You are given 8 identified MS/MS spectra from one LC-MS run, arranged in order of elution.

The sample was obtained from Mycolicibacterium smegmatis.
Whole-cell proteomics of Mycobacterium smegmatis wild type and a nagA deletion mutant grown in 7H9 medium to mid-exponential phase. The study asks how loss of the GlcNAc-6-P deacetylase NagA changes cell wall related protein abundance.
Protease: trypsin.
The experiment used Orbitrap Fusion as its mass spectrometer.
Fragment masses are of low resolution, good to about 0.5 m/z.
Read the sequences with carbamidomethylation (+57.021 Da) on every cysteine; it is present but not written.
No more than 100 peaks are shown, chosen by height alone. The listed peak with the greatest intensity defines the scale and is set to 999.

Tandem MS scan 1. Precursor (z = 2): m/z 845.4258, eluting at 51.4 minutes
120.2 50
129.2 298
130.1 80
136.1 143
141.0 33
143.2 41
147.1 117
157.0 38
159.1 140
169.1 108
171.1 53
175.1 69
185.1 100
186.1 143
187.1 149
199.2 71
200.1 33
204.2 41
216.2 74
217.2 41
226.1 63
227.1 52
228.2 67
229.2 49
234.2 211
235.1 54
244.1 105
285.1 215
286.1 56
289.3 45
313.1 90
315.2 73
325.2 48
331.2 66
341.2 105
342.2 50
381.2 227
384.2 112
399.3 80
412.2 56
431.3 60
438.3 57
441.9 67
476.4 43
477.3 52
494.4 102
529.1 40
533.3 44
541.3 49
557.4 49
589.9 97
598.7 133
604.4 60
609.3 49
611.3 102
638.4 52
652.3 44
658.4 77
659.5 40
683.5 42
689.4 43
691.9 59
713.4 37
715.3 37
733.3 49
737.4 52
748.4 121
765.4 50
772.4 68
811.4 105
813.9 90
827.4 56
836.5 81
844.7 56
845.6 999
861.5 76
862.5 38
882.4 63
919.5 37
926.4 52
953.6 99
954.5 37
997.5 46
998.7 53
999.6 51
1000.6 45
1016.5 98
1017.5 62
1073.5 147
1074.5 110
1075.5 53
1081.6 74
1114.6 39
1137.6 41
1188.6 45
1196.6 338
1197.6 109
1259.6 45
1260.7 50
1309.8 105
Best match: IERPDAEAAQDIFSK
Match confidence: very strong
Precursor mass error: +0.0 ppm | Matched intensity: 27% | Protein's organism: Mycolicibacterium smegmatis
Peak identities:
1196.6,b11
129.2,y1-H2O
381.2,y3
234.2,y2
147.1,y1
1197.6,b11 iso1
811.4,b7
494.4,y4
611.3,b5
953.6,b9
836.5,p-H2O 2+
399.3,b3
861.5,y8-H2O
216.2,y2-H2O
1081.6,b10
882.4,b8
737.4,y6
120.2,F immonium
609.3,y5
954.5,b9 iso1

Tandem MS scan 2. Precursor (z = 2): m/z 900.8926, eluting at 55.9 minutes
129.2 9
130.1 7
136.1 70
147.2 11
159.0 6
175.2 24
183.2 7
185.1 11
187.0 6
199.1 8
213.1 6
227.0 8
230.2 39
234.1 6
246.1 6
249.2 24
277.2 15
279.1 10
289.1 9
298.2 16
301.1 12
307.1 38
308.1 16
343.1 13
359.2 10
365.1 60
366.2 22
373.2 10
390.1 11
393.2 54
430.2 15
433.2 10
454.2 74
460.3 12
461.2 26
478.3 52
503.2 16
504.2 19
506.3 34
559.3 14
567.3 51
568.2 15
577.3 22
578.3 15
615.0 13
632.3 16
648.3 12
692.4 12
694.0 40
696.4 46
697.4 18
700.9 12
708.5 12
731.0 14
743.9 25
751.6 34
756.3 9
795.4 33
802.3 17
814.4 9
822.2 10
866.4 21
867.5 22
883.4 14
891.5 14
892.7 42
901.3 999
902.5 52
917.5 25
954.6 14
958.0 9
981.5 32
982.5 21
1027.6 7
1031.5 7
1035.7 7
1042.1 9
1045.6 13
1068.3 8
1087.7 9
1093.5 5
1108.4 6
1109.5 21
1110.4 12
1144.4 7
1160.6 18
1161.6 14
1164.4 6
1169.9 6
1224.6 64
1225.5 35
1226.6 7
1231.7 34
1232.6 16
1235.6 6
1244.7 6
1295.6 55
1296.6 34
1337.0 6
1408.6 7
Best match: GGDYLADQDAVEIM(+15.99)CK
Match confidence: very strong
Precursor mass error: +0.0 ppm | Matched intensity: 31% | Protein's organism: Mycolicibacterium smegmatis
Peak identities:
454.2,y3
136.1,Y immonium
1224.6,y10
1295.6,y11
393.2,b4
478.3,a5
567.3,y4
696.4,y5
230.2,b3
307.1,y2
1225.5,y10 iso1
506.3,b5
1296.6,y11 iso1
795.4,y6
981.5,y8
577.3,b6
866.4,y7
1109.5,y9
982.5,y8 iso1
697.4,y5 iso1
802.3,b8-H2O
568.2,y4 iso1
559.3,b6-H2O
1110.4,y9 iso1
692.4,b7
648.3,y11 2+
147.2,y1
129.2,y1-H2O
1408.6,y12

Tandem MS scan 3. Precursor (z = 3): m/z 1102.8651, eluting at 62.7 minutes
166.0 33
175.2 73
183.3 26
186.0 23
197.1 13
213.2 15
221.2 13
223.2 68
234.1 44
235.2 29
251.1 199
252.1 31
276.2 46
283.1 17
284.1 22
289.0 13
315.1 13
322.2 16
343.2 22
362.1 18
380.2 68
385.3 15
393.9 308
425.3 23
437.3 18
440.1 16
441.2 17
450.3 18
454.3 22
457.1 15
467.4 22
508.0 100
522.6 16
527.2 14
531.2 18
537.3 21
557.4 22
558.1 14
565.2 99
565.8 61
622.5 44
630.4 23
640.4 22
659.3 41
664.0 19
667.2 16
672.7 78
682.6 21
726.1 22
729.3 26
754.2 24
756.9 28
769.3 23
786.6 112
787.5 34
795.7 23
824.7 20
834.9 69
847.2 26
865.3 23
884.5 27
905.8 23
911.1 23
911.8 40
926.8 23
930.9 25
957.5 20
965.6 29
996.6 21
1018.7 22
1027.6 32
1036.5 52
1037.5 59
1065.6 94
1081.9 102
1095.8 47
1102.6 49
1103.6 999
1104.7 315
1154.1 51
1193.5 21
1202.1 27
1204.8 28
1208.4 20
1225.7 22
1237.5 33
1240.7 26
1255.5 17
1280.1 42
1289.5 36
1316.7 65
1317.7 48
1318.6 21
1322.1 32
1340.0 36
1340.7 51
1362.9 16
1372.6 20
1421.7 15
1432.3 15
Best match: LHEGQTSM(+15.99)TVPGGVEVPVEVDDIDHFGNRR
Match confidence: very strong
Precursor mass error: -0.0 ppm | Matched intensity: 25% | Protein's organism: Mycolicibacterium smegmatis
Peak identities:
393.9,y6 2+
251.1,b2
786.6,y6 or y13 2+
508.0,y8 2+
565.2,b5
1065.6,y29 3+
175.2,y1
834.9,y14 2+
380.2,b3
1237.5,b12-NH3
166.0,y2 2+
996.6,y8-H2O
362.1,b3-H2O
437.3,b4
283.1,b5 2+

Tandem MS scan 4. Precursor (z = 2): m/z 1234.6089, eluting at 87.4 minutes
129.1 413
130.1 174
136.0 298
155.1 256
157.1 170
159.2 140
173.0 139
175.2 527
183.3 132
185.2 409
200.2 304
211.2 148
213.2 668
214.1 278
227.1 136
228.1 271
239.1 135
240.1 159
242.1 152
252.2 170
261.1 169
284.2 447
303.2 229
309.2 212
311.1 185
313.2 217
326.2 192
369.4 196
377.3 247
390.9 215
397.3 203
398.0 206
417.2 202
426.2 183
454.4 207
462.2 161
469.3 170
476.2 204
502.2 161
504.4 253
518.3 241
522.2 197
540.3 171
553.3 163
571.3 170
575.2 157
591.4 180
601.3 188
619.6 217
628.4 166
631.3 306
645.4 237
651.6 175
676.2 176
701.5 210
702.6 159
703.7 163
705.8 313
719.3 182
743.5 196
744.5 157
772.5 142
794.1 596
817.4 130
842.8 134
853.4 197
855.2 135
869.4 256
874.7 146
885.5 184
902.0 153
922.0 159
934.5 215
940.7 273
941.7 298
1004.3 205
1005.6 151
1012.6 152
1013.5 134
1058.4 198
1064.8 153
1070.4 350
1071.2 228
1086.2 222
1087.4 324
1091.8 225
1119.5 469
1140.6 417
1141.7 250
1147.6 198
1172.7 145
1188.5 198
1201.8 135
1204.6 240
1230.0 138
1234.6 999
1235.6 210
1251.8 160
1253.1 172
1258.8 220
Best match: SSGPPPIVDADEVGAANM(+15.99)ILTNGAR
Match confidence: very strong
Precursor mass error: +0.8 ppm | Matched intensity: 13% | Protein's organism: Mycolicibacterium smegmatis
Peak identities:
175.2,y1 or b2
631.3,y6
228.1,y2-H2O
518.3,y5
1204.6,y12
303.2,y3
417.2,y4
1147.6,y11 or b12-H2O
311.1,b4-H2O
426.2,b5
157.1,b2-H2O or y1-H2O
1005.6,y9

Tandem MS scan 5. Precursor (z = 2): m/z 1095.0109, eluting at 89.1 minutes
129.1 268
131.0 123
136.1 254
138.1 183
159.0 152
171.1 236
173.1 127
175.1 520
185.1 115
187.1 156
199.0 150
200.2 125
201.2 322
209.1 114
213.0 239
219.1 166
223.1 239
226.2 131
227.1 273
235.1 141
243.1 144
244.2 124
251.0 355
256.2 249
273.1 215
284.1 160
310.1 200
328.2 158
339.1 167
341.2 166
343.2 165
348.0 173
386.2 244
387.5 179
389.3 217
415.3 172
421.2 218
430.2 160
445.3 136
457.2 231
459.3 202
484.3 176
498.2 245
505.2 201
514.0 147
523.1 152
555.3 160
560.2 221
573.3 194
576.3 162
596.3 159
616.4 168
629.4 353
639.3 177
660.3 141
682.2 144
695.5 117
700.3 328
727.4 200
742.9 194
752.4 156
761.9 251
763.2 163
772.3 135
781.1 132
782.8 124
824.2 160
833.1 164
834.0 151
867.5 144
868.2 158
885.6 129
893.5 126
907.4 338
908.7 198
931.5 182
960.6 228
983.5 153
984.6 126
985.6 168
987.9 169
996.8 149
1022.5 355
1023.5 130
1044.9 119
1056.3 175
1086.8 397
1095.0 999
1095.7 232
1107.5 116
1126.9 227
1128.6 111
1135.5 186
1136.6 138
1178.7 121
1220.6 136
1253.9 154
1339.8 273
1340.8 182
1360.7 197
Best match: SYGTNPETGFLDYDAVAAAAR
Match confidence: very strong
Precursor mass error: -0.0 ppm | Matched intensity: 20% | Protein's organism: Mycolicibacterium smegmatis
Peak identities:
175.1,y1
1022.5,y10
251.0,b2
629.4,y7
907.4,b9 or y9
1339.8,y13
136.1,Y immonium
223.1,a2
459.3,y5
505.2,b5-H2O
1135.5,y11
1340.8,y13 iso1
523.1,b5
1136.6,y11 iso1
1023.5,y10 iso1

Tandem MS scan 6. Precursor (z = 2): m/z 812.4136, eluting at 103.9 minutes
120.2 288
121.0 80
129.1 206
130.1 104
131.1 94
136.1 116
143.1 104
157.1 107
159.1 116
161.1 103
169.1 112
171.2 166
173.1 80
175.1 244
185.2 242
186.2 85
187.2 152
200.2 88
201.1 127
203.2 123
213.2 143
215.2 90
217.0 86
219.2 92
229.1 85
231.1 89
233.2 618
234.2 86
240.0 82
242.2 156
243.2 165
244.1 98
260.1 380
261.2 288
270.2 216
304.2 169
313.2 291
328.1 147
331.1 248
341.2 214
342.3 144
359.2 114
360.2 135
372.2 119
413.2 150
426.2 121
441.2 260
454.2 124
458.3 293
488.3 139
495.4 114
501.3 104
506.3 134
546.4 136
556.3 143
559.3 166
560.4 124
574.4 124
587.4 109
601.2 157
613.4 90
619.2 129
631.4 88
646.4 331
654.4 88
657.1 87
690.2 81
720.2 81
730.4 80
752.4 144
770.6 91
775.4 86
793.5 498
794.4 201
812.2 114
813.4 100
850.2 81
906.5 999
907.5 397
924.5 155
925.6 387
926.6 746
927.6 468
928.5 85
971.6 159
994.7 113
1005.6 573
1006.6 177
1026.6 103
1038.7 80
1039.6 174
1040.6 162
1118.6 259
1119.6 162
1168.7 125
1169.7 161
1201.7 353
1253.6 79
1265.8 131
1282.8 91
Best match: SDGVM(+15.99)LVLFSTPWR
Match confidence: very strong
Precursor mass error: -0.0 ppm | Matched intensity: 38% | Protein's organism: Mycolicibacterium smegmatis
Peak identities:
906.5,y7
1005.6,y8
793.5,y6
907.5,y7 iso1
260.1,b3
646.4,y5
458.3,y3
120.2,F immonium
441.2,y3-NH3
1118.6,y9
331.1,a4
175.1,a2 or y1
341.2,b4-H2O
794.4,y6 iso1
1006.6,y8 iso1
559.3,y4
1119.6,y9 iso1
601.2,b6-H2O
242.2,b3-H2O
506.3,b5
619.2,b6
203.2,b2
159.1,W immonium
359.2,b4
157.1,y1-H2O
775.4,y6-H2O

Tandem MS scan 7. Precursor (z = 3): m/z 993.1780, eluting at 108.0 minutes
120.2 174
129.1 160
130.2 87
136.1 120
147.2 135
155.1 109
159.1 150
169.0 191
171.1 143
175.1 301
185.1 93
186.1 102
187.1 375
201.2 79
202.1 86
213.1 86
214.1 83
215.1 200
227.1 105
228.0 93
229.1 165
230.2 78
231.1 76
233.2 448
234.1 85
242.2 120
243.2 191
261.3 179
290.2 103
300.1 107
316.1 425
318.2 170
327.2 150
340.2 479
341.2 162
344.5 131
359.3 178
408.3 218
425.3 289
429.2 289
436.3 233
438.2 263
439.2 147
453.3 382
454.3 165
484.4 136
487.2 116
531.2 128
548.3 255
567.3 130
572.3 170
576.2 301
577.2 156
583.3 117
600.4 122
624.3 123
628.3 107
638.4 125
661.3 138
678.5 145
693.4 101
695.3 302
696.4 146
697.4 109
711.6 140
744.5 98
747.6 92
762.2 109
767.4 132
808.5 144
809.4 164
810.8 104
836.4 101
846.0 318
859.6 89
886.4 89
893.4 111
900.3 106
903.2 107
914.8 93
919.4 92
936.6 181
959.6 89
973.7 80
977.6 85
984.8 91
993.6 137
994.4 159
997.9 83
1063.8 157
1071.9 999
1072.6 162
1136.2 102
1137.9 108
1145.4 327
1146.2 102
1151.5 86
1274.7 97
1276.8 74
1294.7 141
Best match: FIGEEIFPGGQLPAVEDIEKLAADSGFK
Match confidence: strong
Precursor mass error: +0.0 ppm | Matched intensity: 29% | Protein's organism: Mycolicibacterium smegmatis
Peak identities:
1071.9,y21 2+
233.2,a2
1145.4,y22 2+
695.3,y7
576.2,b5
438.2,y4
548.3,a5
243.2,b2-H2O
936.6,y9
261.3,b2
318.2,b3
129.1,y1-H2O
696.4,y7 iso1
808.5,y8
147.2,y1
624.3,y6
300.1,b3-H2O
290.2,a3
836.4,b7
1276.8,y12-NH3

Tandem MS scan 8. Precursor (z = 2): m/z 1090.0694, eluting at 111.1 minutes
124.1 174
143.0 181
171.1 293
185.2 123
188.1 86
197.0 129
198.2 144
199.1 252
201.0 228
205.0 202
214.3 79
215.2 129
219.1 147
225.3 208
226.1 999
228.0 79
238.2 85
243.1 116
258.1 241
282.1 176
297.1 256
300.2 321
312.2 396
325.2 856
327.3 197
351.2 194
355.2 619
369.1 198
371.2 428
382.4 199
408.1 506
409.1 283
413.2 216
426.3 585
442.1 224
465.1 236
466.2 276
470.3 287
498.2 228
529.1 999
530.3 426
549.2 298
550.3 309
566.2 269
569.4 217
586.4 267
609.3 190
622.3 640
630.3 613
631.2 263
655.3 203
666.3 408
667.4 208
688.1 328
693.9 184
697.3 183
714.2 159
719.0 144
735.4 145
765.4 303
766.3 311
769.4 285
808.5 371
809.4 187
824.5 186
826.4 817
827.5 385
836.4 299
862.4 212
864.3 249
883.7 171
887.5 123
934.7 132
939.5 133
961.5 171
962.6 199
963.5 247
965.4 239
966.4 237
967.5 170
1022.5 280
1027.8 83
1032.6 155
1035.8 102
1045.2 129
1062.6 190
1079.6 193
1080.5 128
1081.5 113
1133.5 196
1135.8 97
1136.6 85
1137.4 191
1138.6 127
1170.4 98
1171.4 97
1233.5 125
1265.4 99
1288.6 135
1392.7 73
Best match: GM(+15.99)PQVTPVPVDPSAVVAELGLS
Match confidence: strong
Precursor mass error: +0.0 ppm | Matched intensity: 25% | Protein's organism: Mycolicibacterium smegmatis
Peak identities:
529.1,b5
826.4,b8
630.3,b6
530.3,b5 iso1
827.5,b8 iso1
808.5,b8-H2O
688.1,y7
769.4,y8-H2O
1022.5,b10
631.2,b6 iso1
258.1,y3-H2O
201.0,y2-H2O
413.2,b4-NH3
205.0,b2
1137.4,b11
219.1,y2
1138.6,b11 iso1
1392.7,b14